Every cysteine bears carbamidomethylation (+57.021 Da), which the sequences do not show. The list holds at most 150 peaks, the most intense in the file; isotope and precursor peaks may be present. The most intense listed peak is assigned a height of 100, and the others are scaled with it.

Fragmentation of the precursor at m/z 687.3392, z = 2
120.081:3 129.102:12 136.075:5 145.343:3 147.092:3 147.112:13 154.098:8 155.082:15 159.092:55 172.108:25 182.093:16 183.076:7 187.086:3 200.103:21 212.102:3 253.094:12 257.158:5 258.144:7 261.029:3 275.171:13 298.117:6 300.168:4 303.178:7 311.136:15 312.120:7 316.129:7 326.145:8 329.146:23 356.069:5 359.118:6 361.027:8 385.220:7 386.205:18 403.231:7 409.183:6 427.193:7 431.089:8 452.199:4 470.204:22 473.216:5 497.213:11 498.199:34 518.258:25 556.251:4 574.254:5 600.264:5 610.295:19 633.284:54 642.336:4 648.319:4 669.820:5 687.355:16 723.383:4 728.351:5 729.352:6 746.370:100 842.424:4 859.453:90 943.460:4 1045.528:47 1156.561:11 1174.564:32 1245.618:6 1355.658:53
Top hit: QAEWLLDDQQK
Confidence in the match: confident
Molecular formula: C60H92N16O21
Theoretical neutral mass: 1372.6623 Da
Explained intensity: 75%
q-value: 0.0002
Neutral mass: 1372.664 Da
Peak labels:
129.102: y1-H2O
147.112: y1
159.092: imm W
172.108: a2
182.093: b2-H2O
183.076: b2-NH3
200.103: b2
257.158: y2-H2O
258.144: y2-NH3
275.171: y2
298.117: int EW-H2O
300.168: int WL
311.136: b3-H2O
312.120: b3-NH3
316.129: int EW
329.146: b3
359.118: int DDQ
385.220: y3-H2O
386.205: y3-NH3
403.231: y3
497.213: b4-H2O
498.199: b4-NH3
518.258: y4
610.295: b5-H2O
633.284: y5
723.383: b6-H2O
728.351: y6-H2O
746.370: y6
842.424: y7-NH3
859.453: y7
1045.528: y8
1156.561: y9-H2O
1174.564: y9
1245.618: y10

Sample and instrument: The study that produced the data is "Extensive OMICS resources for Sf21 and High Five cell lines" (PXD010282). Organisms in this study: Spodoptera frugiperda and Trichoplusia ni. The sample: strain: High Five; material: cells; extract: tryptic peptides, high pH reversed-phase prefractionated; method: MaxQuant Andromeda peak list, HCD FTMS. Proteins were proteolysed with trypsin. These are deconvoluted peaks, so an ion of higher charge, the precursor included, can appear at its 1+ m/z.